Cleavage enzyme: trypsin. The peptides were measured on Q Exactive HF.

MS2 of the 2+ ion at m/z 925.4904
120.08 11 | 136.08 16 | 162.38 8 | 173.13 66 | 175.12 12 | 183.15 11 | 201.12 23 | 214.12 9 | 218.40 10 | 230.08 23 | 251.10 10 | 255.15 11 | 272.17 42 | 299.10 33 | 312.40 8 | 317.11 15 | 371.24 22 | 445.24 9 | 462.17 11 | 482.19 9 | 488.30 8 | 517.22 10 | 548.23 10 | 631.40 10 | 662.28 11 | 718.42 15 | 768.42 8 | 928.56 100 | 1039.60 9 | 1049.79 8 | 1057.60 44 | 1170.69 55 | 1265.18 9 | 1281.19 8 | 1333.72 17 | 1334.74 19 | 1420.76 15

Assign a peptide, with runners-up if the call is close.
1. TVNDSYIEPISFIVPR - 0.99

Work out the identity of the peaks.
mz,ion
120.08,immonium F
136.08,immonium Y
173.13,a2
175.12,y1
201.12,b2
214.12,int(VN)
230.08,int(ND)
251.10,int(SY)
255.15,y2-NH3
272.17,y2
299.10,int(NDS-H2O)
317.11,int(NDS)
371.24,y3
517.22,b5
631.40,y5
662.28,b6-H2O
718.42,y6
768.42,y13²⁺
928.56,y8
1039.60,y9-H2O
1057.60,y9
1170.69,y10
1420.76,y12

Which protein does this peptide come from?
Coronin (An02g01210, A0AAJ8BY47, Aspergillus niger), residues 381 to 396; the same sequence is also encoded elsewhere (other genes: 3).